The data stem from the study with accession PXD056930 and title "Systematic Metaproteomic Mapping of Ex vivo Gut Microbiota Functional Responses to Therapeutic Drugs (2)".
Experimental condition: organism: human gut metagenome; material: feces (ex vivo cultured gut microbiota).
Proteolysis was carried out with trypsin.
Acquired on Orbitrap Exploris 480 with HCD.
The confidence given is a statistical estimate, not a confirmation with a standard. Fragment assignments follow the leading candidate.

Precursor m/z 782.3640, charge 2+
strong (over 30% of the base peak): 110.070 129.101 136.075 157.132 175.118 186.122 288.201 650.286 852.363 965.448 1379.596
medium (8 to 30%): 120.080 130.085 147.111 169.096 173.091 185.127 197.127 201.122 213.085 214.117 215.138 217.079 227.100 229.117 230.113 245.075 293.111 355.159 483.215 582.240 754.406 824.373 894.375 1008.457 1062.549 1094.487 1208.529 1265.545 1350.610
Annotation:
ion	m/z
y1	175.118
y2	288.201
y5	650.286
y7	852.363
y8	965.448
y9	1094.487
y10	1208.529
y11	1265.545
y13	1379.596
b2	185.127
a2	157.132
DI-CO internal	201.122
DI internal	229.117
Peptide call: ALGGGNELAMSC(cam)DIR
Est. probability: 0.99
Mods: carbamidomethylation on C12
Calculated monoisotopic mass: 1562.7181 Da
Bonds covered: 9 of 14
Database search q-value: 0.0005
Neutral mass: 1562.713 Da
Specificity: one end was not made by the enzyme